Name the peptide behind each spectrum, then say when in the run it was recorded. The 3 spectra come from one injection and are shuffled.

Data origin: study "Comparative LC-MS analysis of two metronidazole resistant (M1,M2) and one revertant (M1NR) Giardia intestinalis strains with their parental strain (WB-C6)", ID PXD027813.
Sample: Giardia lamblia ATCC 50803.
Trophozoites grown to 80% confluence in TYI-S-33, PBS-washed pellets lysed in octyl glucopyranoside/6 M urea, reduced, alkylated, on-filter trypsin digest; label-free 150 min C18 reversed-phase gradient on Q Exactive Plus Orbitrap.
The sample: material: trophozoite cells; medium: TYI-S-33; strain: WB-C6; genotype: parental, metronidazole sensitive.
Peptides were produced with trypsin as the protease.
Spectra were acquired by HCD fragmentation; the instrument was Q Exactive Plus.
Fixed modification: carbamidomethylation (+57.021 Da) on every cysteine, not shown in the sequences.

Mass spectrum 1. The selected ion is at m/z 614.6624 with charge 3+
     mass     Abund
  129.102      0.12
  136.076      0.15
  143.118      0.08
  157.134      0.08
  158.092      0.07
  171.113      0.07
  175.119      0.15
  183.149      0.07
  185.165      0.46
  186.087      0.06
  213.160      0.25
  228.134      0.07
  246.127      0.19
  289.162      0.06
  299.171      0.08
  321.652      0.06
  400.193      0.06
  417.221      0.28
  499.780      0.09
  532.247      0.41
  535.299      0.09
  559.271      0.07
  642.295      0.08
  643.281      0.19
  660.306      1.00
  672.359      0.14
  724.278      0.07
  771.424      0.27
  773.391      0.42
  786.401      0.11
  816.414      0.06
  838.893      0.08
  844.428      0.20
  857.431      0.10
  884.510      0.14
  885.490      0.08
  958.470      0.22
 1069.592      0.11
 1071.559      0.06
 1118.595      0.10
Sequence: IVSKDEVLNALQDQNR 99%
Labelled peaks: 175.119 is y1 +R, 289.162 is y2 +N, 417.221 is y3 +Q, 532.247 is y4 +D, 660.306 is y5 +Q, 773.391 is y6 +L, 844.428 is y7 +A, 958.470 is y8 +N, 1071.559 is y9 +L, 213.160 is b2 +IV, 672.359 is b6, 771.424 is b7 +V, 884.510 is b8 +L, 499.780 is b9^2 +N, 1069.592 is b10 +A, 535.299 is b10^2, 158.092 is y1-17, 400.193 is y3-17, 642.295 is y5-18, 643.281 is y5-17, 321.652 is y5-18^2, 185.165 is a2, 186.087 is internal NA, 228.134 is internal LN, 299.171 is internal LNA
RT (min): 64.2

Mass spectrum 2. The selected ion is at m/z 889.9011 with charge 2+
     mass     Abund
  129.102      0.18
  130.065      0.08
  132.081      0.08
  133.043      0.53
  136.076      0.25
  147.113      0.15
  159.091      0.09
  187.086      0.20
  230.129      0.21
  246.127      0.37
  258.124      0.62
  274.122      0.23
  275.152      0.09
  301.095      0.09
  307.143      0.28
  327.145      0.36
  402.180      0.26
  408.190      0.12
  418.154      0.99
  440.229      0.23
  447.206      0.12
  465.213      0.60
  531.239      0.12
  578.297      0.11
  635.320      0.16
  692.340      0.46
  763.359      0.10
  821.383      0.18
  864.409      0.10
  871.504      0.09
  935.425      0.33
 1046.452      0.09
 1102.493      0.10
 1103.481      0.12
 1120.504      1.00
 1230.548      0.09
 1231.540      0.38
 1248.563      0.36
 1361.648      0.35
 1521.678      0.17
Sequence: AWCLQGQNEGGIGTCK 99%
Labelled peaks: 147.113 is y1 +K, 307.143 is y2 +C, 408.190 is y3 +T, 465.213 is y4 +G, 578.297 is y5 +I, 635.320 is y6 +G, 692.340 is y7 +G, 821.383 is y8 +E, 935.425 is y9 +N, 1120.504 is y11 +GQ, 1248.563 is y12 +Q, 1361.648 is y13 +L, 1521.678 is y14 +C, 258.124 is b2 +AW, 418.154 is b3 +C, 531.239 is b4 +L, 129.102 is y1-18, 447.206 is y4-18, 1046.452 is y10-17, 1102.493 is y11-18, 1103.481 is y11-17, 1230.548 is y12-18, 1231.540 is y12-17, 230.129 is a2, 246.127 is internal CL-28, 274.122 is internal CL, 402.180 is internal CLQ, 133.043 is imm(C(cam)), 159.091 is imm(W)
RT (min): 57.3

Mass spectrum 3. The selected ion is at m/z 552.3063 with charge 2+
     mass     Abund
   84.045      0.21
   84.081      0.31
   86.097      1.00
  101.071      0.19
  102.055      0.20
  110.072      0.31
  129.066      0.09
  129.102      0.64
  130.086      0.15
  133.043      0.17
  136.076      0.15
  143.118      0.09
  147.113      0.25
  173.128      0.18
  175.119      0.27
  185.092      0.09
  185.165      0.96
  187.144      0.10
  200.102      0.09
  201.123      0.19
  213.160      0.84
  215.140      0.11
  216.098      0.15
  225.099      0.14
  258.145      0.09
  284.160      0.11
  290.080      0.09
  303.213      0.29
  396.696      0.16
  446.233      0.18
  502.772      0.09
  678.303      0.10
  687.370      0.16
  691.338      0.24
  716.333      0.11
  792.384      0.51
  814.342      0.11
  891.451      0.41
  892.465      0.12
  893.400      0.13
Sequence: VLVTGTDDKR 99%
Labelled peaks: 175.119 is y1 +R, 303.213 is y2 +K, 691.338 is y6, 792.384 is y7 +T, 396.696 is y7^2, 891.451 is y8 +V, 446.233 is y8^2, 502.772 is y9^2 +L, 213.160 is b2 +VL, 185.165 is a2, 173.128 is internal VT-28, 201.123 is internal VT, 258.145 is internal VTG, 84.081 is imm(K-17), 86.097 is imm(L/I)
RT (min): 15.4